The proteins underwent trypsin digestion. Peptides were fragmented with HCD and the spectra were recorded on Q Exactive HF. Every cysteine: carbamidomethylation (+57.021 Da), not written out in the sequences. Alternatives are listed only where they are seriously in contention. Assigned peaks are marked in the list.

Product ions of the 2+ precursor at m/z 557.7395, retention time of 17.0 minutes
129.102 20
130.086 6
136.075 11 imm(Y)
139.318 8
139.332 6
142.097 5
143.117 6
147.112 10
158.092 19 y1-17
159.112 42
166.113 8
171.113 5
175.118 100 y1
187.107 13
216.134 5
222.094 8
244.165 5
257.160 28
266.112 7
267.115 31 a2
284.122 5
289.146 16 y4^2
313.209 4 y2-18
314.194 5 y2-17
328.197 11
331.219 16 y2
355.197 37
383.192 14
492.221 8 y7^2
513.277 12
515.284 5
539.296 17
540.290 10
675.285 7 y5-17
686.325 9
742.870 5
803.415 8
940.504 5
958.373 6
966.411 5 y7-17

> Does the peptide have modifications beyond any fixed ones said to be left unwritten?
No reportable modification.

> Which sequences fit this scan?
MYQDMDRR
Confidence in the match: secure, 99%
Other possibilities: n/a

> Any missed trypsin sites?
Cleavage was missed after R7, for a total of 1.